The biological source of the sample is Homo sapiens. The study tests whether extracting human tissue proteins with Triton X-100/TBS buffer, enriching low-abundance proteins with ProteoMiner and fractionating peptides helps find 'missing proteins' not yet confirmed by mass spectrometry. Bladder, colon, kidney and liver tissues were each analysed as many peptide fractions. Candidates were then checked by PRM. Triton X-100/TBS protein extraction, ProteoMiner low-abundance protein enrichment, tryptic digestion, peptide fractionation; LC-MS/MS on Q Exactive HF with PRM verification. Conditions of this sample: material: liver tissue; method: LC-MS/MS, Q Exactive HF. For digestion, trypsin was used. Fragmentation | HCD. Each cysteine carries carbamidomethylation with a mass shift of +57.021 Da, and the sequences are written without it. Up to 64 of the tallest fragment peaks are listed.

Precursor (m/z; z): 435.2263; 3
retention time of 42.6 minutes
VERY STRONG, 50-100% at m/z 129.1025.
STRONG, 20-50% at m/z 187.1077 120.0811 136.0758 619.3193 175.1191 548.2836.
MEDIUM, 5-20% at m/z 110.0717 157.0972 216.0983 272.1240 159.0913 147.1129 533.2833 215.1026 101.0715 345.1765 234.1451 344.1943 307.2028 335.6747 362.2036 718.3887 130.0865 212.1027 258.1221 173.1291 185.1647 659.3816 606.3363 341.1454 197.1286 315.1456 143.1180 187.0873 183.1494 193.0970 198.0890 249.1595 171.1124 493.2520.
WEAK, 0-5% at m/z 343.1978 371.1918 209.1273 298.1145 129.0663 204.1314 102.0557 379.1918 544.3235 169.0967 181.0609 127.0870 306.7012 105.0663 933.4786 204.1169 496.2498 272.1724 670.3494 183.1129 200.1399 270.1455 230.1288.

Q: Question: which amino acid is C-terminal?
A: It is lysine (K).

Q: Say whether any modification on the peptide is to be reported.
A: None.

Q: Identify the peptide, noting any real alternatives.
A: GVDVSQVAWQSK, probability 99%

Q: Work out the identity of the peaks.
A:
- 129.1025: a2+
- 187.1077: int VS
- 619.3193: y5+
- 548.2836: y4+
- 157.0972: b2+
- 216.0983: int SQ
- 272.1240: b3+
- 159.0913: imm W
- 147.1129: y1+
- 215.1026: int VD
- 101.0715: imm Q
- 345.1765: y3-NH3+
- 234.1451: y2+
- 344.1943: y3-H2O+
- 362.2036: y3+
- 718.3887: y6+
- 130.0865: y1-NH3+
- 258.1221: int AW
- 315.1456: int WQ
- 143.1180: int VA-CO
- 198.0890: int SQ-H2O
- 171.1124: int VA
- 343.1978: a4+
- 371.1918: b4+
- 169.0967: int VS-H2O
- 933.4786: y8+
- 230.1288: int AW-CO

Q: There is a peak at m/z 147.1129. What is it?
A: The ion y1+ accounts for m/z 147.1129: the last residue (K), charge 1+.

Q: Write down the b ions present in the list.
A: b2, b3 and b4.

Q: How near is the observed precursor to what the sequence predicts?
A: Using the theoretical m/z of 435.2262, one obtains an error of +0.2 ppm.